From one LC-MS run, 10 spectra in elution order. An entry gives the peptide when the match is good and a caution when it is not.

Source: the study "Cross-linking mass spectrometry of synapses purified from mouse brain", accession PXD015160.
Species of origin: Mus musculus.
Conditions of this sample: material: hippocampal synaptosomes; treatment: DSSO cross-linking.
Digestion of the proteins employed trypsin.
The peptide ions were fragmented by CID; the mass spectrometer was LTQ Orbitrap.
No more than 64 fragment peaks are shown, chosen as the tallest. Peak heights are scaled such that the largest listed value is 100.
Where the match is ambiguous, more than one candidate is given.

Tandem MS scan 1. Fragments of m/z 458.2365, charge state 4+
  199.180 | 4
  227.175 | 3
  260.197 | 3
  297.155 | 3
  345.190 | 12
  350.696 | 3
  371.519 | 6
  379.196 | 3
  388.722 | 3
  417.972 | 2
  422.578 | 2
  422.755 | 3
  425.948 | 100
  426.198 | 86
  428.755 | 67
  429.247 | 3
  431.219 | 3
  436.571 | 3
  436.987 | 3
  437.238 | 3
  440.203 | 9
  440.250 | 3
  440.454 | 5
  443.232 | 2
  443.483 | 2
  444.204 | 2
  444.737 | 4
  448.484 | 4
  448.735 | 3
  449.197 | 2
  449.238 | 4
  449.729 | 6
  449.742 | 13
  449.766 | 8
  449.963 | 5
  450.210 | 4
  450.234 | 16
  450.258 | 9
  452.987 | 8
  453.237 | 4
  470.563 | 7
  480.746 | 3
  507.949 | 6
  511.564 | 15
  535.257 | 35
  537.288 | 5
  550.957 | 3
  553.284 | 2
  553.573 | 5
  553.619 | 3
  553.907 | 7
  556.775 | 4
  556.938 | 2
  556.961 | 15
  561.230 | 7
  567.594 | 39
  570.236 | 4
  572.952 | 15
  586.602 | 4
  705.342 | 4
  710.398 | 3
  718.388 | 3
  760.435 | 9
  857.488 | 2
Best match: LLGHPEAPDAEPGSAGRR 85%
Interpreted peaks:
mz,ion
350.696,y7++
556.775,y11++
371.519,y11+++
705.342,y14++
470.563,y14+++
535.257,y16+++
572.952,y17+++
227.175,b2+
718.388,b7+
199.180,a2+

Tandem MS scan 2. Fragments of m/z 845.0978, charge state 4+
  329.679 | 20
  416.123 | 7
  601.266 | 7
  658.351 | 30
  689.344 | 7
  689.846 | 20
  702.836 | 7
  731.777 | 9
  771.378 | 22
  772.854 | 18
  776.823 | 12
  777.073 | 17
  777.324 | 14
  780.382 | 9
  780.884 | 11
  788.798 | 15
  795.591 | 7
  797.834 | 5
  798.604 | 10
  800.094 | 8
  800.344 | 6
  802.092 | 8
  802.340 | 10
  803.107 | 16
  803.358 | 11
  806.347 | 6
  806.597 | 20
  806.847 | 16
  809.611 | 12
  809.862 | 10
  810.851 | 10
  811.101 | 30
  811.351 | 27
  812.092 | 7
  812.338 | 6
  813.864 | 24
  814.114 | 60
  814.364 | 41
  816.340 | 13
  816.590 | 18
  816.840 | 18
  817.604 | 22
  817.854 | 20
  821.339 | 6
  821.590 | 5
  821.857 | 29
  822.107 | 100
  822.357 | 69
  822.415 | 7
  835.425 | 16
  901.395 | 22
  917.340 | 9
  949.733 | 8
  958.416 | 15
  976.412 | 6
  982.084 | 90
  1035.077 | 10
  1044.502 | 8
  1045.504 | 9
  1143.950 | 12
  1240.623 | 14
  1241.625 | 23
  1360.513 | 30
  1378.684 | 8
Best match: DGTC(+57.02)PPVHHGC(+57.02)EDNPC(+57.02)PAGSEC(+57.02)VADPREEK 60%
Interpreted peaks:
mz,ion
658.351,y5+
329.679,y5++
772.854,y14++
901.395,y16++
601.266,y16+++
958.416,y17++
949.733,y25+++
982.084,y26+++
776.823,y27++++
816.340,y29++++
731.777,b13++
788.798,b14++
917.340,b16++
1360.513,b25++
416.123,b4-H2O+
777.073,y27++++ M+1
777.324,y27++++ M+2
816.590,y29++++ M+1
816.840,y29++++ M+2

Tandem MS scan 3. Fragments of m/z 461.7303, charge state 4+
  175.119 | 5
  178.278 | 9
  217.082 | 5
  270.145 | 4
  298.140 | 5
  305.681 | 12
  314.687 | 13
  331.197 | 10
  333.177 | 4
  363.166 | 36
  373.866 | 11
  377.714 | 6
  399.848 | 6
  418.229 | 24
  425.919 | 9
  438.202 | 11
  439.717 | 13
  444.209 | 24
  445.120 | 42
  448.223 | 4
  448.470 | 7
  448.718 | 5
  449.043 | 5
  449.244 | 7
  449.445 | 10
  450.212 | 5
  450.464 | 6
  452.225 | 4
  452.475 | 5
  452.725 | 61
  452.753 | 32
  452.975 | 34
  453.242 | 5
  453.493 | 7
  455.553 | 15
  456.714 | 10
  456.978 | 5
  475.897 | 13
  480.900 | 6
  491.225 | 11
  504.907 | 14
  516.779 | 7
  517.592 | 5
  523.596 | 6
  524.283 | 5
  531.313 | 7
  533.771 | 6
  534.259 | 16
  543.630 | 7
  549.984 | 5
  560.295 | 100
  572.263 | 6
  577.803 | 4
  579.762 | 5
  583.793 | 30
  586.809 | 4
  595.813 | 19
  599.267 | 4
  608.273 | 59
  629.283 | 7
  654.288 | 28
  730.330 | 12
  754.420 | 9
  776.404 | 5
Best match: FQTNYASTTHLM(+15.99)TGKK 90%
Interpreted peaks:
mz,ion
516.779,y9++
560.295,y10++
373.866,y10+++
595.813,y11++
523.596,y14+++
491.225,b4+
654.288,b5+
586.809,y11-H2O++
453.242,internal TTHL

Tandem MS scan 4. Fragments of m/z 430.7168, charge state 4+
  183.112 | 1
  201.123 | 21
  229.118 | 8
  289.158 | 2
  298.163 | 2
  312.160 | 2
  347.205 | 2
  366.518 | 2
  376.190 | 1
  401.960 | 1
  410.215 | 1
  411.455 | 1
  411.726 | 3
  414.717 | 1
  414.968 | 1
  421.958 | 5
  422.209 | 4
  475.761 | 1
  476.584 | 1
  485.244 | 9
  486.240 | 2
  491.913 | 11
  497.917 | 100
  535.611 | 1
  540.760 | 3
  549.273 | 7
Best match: DLGHTVQM(+15.99)EGYLGRK 90%
Interpreted peaks:
mz,ion
347.205,y6++
411.726,y7++
485.244,y8++
549.273,y9++
366.518,y9+++
497.917,y13+++
535.611,y14+++
401.960,y14++++
229.118,b2+
312.160,b6++
376.190,b7++
540.760,y9-NH3++
201.123,a2+
414.717,p-CH4SO++++
414.968,p-CH4SO++++ M+1

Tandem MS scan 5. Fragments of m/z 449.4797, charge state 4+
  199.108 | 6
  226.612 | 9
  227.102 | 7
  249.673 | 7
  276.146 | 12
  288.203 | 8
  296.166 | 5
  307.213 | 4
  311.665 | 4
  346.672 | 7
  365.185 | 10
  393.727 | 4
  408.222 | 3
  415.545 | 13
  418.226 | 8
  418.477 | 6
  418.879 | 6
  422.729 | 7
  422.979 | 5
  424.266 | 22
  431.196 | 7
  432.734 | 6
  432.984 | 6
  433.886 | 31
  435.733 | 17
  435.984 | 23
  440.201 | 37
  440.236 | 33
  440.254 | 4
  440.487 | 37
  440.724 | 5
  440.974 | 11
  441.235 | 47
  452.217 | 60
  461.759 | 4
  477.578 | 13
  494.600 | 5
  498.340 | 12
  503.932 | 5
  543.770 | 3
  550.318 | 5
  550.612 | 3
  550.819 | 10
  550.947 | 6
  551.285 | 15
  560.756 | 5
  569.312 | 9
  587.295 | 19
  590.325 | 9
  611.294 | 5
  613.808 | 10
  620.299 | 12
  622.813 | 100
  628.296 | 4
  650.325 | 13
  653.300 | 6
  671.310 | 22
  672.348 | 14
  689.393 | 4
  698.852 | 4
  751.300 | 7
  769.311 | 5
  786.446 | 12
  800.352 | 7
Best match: C(+57.02)AIHLHTPATAAVSAM(+15.99)K 90%
Interpreted peaks:
mz,ion
365.185,y3+
452.217,y4+
226.612,y4++
551.285,y5+
276.146,y5++
311.665,y6++
587.295,b11++
622.813,b12++
415.545,b12+++
672.348,b13++
477.578,b14+++
613.808,b12-H2O++

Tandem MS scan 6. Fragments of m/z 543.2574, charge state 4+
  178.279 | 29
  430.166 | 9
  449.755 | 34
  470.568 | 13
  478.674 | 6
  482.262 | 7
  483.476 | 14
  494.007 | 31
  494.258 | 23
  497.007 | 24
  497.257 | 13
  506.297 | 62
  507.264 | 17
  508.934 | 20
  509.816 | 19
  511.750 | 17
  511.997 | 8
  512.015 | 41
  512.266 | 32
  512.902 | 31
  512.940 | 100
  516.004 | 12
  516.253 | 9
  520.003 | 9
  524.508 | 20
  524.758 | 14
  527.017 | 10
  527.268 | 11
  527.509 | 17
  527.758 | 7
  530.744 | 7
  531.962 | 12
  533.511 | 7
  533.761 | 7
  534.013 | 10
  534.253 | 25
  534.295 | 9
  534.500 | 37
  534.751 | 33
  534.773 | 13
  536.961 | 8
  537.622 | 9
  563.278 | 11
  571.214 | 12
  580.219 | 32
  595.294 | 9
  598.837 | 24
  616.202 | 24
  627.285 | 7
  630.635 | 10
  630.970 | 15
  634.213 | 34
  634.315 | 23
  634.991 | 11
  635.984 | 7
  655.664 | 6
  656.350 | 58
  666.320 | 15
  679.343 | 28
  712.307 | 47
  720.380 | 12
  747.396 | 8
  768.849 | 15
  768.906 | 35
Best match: QEEC(+57.02)SPQDNALGLM(+15.99)HLRR 90%
Interpreted peaks:
mz,ion
449.755,y7++
506.297,y8++
598.837,y10++
656.350,y11++
720.380,y12++
768.906,y13++
512.940,y13+++
595.294,y15+++
634.213,b5+
616.202,b5-H2O+

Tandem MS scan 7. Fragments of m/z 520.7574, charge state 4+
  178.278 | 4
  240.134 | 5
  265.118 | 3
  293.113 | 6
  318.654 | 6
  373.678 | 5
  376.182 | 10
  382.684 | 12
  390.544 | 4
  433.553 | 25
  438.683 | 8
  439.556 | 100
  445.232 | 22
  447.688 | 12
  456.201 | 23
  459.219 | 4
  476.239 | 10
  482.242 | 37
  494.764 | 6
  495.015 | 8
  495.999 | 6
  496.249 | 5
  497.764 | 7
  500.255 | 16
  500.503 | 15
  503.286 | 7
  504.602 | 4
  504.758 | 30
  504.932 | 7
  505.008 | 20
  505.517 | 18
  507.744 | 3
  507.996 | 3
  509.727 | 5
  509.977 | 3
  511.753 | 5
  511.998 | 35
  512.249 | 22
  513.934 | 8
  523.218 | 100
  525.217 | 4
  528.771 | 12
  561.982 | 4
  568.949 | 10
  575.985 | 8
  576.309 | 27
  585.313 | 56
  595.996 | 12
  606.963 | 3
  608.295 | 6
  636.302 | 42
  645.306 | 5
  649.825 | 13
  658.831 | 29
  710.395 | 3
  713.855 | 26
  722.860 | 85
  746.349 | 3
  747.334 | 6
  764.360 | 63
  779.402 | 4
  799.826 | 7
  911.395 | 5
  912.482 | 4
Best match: EKPKPTPDYLM(+15.99)QLM(+15.99)NDK 99%
Interpreted peaks:
mz,ion
376.182,y3+
523.218,y4+
636.302,y5+
318.654,y5++
764.360,y6+
382.684,y6++
911.395,y7+
456.201,y7++
608.295,y15+++
528.771,b9++
585.313,b10++
390.544,b10+++
658.831,b11++
439.556,b11+++
722.860,b12++
482.242,b12+++
779.402,b13++
568.949,b14+++
606.963,b15+++
645.306,b16+++
459.219,y4-CH4SO+
746.349,y6-H2O+
747.334,y6-NH3+
373.678,y6-H2O++
447.688,y7-NH3++
240.134,b2-H2O+
576.309,b10-H2O++
649.825,b11-H2O++
713.855,b12-H2O++
504.758,p-CH4SO++++
505.008,p-CH4SO++++ M+1

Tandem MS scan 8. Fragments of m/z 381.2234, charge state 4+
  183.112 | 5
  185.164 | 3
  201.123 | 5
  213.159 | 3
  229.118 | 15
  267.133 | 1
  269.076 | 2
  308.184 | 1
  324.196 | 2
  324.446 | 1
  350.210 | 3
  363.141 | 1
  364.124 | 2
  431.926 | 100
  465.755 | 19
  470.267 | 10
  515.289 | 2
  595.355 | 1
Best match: LDPLRLDLGERPK 90%
Interpreted peaks:
mz,ion
350.210,y6++
431.926,y11+++
324.196,y11++++
470.267,y12+++
229.118,b2+
595.355,b5+
201.123,a2+
324.446,y11++++ M+1

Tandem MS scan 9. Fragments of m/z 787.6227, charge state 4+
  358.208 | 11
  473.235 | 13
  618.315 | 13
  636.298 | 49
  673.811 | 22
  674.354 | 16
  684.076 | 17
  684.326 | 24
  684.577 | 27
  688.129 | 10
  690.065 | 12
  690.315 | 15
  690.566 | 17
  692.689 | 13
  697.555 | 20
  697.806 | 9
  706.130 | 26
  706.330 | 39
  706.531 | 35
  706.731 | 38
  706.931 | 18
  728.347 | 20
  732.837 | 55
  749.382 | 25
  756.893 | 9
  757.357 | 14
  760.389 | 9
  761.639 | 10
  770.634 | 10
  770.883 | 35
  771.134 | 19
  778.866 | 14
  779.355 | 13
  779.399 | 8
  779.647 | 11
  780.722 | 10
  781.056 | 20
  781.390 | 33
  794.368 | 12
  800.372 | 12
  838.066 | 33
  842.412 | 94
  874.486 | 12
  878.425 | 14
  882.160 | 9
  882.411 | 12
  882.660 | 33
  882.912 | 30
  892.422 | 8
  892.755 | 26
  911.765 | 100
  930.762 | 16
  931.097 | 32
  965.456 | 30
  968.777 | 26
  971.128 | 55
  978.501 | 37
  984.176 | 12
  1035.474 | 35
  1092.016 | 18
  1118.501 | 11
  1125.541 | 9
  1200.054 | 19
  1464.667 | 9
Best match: RRTIDDEPVEETEIPC(+57.02)EISELYDNPK 90%
Interpreted peaks:
mz,ion
358.208,y3+
473.235,y4+
636.298,y5+
749.382,y6+
878.425,y7+
965.456,y8+
1464.667,y12+
732.837,y12++
842.412,b14++
1035.474,b17++
1092.016,b18++
728.347,b18+++
757.357,b19+++
1200.054,b20++
800.372,b20+++
838.066,b21+++
892.422,b22+++
930.762,b23+++
968.777,b24+++
931.097,b23+++ M+1

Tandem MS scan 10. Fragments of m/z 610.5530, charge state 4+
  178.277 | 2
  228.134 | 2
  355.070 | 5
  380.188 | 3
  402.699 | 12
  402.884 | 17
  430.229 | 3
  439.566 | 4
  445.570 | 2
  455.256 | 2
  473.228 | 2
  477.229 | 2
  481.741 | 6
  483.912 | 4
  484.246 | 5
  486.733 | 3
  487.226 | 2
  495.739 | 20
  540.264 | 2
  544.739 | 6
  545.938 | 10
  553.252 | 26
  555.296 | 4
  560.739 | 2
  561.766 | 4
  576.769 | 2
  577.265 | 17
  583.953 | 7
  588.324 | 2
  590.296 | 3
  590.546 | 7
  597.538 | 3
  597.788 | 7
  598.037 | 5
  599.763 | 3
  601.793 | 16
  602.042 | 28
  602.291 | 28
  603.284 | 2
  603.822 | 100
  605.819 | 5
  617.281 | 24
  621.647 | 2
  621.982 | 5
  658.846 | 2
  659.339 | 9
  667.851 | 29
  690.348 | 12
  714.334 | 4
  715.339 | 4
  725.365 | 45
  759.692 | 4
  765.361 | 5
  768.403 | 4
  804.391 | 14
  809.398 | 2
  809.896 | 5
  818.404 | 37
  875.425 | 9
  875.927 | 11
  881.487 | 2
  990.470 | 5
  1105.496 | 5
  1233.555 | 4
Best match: KETAM(+15.99)INWDQPAEAIHNWIR 99%
Interpreted peaks:
mz,ion
588.324,y4+
455.256,y7++
555.296,y9++
603.822,y10++
402.884,y10+++
667.851,y11++
445.570,y11+++
725.365,y12++
483.912,y12+++
818.404,y13++
545.938,y13+++
875.425,y14++
583.953,y14+++
621.647,y15+++
430.229,b4+
577.265,b5+
690.348,b6+
804.391,b7+
402.699,b7++
990.470,b8+
495.739,b8++
1105.496,b9+
553.252,b9++
1233.555,b10+
617.281,b10++
658.846,y11-H2O++
659.339,y11-NH3++
809.398,y13-H2O++
809.896,y13-NH3++
486.733,b8-H2O++
487.226,b8-NH3++
544.739,b9-NH3++
228.134,internal IN
484.246,y12+++ M+1
621.982,y15+++ M+1
875.927,y14++ M+1